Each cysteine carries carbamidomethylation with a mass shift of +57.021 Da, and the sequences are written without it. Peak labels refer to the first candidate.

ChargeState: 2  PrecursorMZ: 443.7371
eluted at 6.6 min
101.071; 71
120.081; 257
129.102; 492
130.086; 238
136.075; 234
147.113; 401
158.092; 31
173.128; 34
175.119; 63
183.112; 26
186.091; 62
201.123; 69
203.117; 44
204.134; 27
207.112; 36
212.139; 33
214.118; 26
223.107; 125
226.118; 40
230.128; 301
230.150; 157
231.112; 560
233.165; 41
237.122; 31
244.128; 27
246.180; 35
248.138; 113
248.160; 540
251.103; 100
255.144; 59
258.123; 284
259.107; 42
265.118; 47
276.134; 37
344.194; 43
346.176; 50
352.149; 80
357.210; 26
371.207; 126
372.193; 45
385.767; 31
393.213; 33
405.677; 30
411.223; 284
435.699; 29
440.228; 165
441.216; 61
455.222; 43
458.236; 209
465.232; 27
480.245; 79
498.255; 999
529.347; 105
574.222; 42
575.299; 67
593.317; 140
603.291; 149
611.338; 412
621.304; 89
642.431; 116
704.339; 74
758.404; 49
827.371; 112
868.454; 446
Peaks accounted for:
147.11 → y1
248.16 → y2
411.22 → y3
498.26 → y4
611.34 → y5
758.40 → y6
276.13 → b2
129.10 → y1-H2O
130.09 → y1-NH3
230.15 → y2-H2O
393.21 → y3-H2O
480.25 → y4-H2O
258.12 → b2-H2O
259.11 → b2-NH3
371.21 → b3-H2O
372.19 → b3-NH3
458.24 → b4-H2O
621.30 → b5-H2O
101.07 → a1
248.14 → a2
173.13 → internal IS-CO
183.11 → internal IS-H2O
201.12 → internal IS
223.11 → internal SY-CO
237.12 → internal YT-CO
251.10 → internal SY
265.12 → internal YT
352.15 → internal SYT
465.23 → internal ISYT
120.08 → imm(F)
136.08 → imm(Y)
Assignment: QFISYTK
Reliability: 99%
Lower-ranked matches: n/a
PTMs: none
Elemental formula: C42H63N9O12
Theoretical neutral mass: 885.4596 Da
Share of listed intensity explained: 65%
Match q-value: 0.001
Measured neutral mass: 885.460 Da
Residues the ladder does not order: none

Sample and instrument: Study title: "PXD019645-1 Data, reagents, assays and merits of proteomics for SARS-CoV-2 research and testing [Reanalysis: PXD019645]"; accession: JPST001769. The proteins were cleaved with trypsin. Which instrument? Orbitrap Fusion Lumos.